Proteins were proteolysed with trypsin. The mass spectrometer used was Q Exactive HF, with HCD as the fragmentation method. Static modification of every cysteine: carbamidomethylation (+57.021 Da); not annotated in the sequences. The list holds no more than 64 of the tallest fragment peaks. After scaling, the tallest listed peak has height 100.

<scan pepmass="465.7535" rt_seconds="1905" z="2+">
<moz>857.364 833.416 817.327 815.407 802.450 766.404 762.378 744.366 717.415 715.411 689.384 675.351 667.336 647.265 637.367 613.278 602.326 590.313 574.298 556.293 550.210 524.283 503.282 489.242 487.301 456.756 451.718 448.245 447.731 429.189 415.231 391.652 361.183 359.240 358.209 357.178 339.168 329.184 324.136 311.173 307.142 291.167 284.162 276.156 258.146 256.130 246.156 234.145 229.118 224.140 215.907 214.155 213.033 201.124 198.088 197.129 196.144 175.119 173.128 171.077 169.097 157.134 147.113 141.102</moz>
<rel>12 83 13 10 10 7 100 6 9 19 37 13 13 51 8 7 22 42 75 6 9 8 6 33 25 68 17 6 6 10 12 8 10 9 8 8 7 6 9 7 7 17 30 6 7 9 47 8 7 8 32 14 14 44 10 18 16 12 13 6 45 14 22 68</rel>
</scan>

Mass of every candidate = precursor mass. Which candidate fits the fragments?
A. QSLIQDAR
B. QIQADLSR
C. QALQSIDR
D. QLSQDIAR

QSLIQDAR, listed as A. For the b and y ions, the match counts are 9 for A, 2 for B, 2 for C and 6 for D.

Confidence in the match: secure
Fragment annotation:
175.119: y1
198.088: b2-18
246.156: y2
311.173: b3-18
329.184: b3
357.178: internal IQD
358.209: y6^2
361.183: y3
489.242: y4
602.326: y5
667.336: b6-18
715.411: y6
802.450: y7